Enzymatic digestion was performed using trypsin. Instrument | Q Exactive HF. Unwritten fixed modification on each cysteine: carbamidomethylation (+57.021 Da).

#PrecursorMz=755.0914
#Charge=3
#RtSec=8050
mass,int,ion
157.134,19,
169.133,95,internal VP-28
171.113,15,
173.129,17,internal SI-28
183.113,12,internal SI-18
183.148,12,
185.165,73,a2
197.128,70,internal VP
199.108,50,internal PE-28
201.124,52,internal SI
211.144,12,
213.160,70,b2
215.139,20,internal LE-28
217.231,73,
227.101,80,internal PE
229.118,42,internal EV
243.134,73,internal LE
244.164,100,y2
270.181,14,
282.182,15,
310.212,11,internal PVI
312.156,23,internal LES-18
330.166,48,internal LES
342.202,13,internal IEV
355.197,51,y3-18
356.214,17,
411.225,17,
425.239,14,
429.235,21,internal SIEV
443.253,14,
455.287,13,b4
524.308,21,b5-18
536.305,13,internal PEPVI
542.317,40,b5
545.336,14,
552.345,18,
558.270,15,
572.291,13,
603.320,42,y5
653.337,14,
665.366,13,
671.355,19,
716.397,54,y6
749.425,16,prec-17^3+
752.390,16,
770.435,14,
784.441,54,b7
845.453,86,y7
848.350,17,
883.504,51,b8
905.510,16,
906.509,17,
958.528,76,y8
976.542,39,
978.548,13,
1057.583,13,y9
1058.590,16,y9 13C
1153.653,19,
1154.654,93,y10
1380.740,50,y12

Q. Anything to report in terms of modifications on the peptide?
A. Yes. Present: deamidation on Q14.

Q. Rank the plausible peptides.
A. VILESIEVPEPVIQ(deam)LMVEPK (prob. 98%)

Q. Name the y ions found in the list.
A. y2, y5, y6, y7, y8, y9, y10 and y12.

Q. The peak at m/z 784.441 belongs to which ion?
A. m/z 784.441: b7, the first 7 residues (VILESIE), charge 1+.